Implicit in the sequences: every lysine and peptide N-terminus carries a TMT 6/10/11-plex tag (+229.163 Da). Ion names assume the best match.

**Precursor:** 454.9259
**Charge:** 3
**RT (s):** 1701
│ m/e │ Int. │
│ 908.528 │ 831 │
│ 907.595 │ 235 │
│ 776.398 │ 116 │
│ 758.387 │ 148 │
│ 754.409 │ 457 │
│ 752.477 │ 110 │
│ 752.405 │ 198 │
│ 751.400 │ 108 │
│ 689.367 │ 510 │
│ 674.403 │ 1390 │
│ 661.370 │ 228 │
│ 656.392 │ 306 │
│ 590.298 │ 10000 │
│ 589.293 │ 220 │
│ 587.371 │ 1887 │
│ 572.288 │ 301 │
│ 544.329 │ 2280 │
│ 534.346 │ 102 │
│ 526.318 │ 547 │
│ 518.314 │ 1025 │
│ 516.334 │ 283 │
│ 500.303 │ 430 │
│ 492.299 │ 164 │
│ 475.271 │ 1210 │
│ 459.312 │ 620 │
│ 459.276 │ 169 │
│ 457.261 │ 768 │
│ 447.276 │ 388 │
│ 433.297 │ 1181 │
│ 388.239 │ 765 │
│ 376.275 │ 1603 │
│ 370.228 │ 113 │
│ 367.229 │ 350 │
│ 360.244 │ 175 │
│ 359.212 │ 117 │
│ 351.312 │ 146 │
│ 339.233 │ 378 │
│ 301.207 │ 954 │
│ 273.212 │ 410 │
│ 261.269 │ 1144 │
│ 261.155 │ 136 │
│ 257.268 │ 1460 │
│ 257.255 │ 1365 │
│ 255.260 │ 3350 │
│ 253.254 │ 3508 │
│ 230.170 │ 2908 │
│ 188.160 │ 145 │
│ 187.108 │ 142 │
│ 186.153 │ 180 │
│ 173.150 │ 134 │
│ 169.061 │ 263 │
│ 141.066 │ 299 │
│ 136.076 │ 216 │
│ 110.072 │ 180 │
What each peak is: 376.275: y1+, 433.297: y2+, 516.334: y3+, 587.371: y4+, 674.403: y5+, 301.207: b1+, 388.239: b2+, 475.271: b3+, 590.298: b4+, 689.367: b5+, 776.398: b6+, 656.392: y5-H2O+, 370.228: b2-H2O+, 457.261: b3-H2O+, 572.288: b4-H2O+, 758.387: b6-H2O+, 273.212: a1+, 360.244: a2+, 447.276: a3+, 661.370: a5+, 141.066: internal T[Dehydrated]G, 187.108: internal VS, 230.170: intact tag
Candidates: {"ASSDVSAT[Dehydrated]GK": "75%"}
Observed mass: 1361.756 Da

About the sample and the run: The sample analysed here came from Lathyrus oleraceus subsp. oleraceus. The sample: material: seed protein isolate. Digestion enzyme: trypsin. The spectra were recorded on Q Exactive.